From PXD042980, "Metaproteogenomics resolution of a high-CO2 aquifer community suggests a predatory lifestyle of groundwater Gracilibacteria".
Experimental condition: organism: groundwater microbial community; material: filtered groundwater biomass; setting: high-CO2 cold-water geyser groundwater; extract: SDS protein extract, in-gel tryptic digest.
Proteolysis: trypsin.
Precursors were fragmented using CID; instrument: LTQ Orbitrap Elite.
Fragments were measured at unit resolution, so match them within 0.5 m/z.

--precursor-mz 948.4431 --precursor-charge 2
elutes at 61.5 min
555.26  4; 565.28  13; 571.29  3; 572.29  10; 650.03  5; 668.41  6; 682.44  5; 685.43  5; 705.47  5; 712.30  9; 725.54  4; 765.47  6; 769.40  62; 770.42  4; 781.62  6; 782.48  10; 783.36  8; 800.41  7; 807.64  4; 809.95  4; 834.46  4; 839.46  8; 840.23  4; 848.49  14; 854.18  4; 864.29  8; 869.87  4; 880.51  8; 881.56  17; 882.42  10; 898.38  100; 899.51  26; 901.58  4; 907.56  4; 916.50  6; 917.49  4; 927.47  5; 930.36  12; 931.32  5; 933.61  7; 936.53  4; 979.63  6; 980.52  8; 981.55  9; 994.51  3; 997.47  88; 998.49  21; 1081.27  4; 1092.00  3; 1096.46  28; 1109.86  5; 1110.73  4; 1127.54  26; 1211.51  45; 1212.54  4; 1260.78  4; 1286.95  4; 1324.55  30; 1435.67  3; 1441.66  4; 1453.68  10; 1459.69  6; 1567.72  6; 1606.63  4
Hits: {"SLQNELDVVEGM[Oxidation]QFDR": "99%"}
Modified residues: oxidation on M12 | Chemical formula: C79H126N22O30S | Theoretical neutral mass: 1894.8731 Da | Mass error: -0.8 ppm | Matched intensity: 70% | Cleavages seen: 13 of 15 | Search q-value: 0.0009 | Order not shown by the fragments: S1-L2, D15-R16
Assignments: 565.28 [y4], 712.30 [y5], 769.40 [y6], 898.38 [y7], 997.47 [y8], 1096.46 [y9], 1211.51 [y10], 1324.55 [y11], 1453.68 [y12], 1567.72 [y13], 848.49 [y14 2+], 572.29 [b5], 685.43 [b6], 800.41 [b7], 1127.54 [b10], 1459.69 [b13], 1606.63 [b14], 1435.67 [y12-H2O], 555.26 [b5-NH3], 668.41 [b6-NH3], 782.48 [b7-H2O], 881.56 [b8-H2O], 980.52 [b9-H2O], 981.55 [b9-NH3], 1441.66 [b13-H2O], 770.42 [y6 13C], 1212.54 [y10 13C]